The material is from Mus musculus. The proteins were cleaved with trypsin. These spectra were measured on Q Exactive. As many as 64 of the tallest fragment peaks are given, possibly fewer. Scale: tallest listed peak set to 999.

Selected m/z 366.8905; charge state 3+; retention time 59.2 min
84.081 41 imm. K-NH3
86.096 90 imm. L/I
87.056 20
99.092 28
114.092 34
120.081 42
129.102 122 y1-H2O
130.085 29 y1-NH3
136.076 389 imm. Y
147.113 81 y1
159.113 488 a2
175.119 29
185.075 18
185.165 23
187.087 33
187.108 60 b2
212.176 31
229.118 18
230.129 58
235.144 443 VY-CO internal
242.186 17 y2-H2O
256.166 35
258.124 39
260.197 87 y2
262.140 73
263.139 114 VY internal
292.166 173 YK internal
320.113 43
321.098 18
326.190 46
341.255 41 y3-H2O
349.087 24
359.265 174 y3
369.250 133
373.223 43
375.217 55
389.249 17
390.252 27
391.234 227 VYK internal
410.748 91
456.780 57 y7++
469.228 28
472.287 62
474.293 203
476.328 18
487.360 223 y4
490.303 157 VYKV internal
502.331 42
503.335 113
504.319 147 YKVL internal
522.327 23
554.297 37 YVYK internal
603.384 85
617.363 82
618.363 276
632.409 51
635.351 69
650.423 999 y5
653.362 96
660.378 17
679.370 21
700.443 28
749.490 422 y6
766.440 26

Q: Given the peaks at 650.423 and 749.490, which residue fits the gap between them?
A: Measured gap 99.067 versus residue mass 99.068: a match to valine (V).

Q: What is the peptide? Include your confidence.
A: SVYVYKVLK
Assignment confidence: high, 99%

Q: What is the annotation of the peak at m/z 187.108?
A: The ion b2 accounts for m/z 187.108: the first 2 residues (SV), charge 1+.